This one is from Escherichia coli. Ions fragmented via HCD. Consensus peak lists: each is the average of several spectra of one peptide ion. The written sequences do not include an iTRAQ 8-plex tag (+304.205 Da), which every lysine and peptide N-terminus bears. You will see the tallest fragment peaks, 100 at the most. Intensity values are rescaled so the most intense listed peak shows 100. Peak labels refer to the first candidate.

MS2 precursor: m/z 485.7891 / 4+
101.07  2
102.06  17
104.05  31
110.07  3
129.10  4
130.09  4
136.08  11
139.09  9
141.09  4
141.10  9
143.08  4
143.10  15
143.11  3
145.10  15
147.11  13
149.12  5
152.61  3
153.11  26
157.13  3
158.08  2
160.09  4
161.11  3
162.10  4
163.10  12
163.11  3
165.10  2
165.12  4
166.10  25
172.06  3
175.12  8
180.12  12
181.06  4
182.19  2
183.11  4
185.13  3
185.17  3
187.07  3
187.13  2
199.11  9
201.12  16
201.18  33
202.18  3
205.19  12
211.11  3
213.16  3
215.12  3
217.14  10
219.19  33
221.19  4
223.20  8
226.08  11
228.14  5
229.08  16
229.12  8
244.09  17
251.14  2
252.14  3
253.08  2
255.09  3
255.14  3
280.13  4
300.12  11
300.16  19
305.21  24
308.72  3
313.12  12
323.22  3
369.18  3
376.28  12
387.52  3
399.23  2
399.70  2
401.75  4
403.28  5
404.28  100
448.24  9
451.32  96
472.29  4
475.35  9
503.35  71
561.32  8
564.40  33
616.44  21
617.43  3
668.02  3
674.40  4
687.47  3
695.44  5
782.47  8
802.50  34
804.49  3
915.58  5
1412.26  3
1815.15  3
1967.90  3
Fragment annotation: 451.32 = y1 | 564.40 = y2 | 695.44 = y3 | 782.47 = y4 | 404.28 = b1 | 503.35 = b2 | 616.44 = b3 | 687.47 = b4 | 802.50 = b5 | 915.58 = b6 | 376.28 = a1 | 475.35 = a2 | 157.13 = internal LA-28 | 185.13 = internal LA | 185.17 = internal VL-28 | 187.07 = internal AD | 201.12 = internal DI-28 | 213.16 = internal VL | 226.08 = internal NE-18 | 228.14 = internal IN | 229.12 = internal DI | 244.09 = internal NE | 300.16 = internal LAD | 399.23 = internal VLAD | 102.06 = imm. E | 104.05 = imm. M | 305.21 = cleaved tag | 617.43 = b3 isotope
Peptide matches: {"VVLADINESMLK": 0.99}
Modified residues: only the fixed ones; Calculated monoisotopic mass: 1939.1274 Da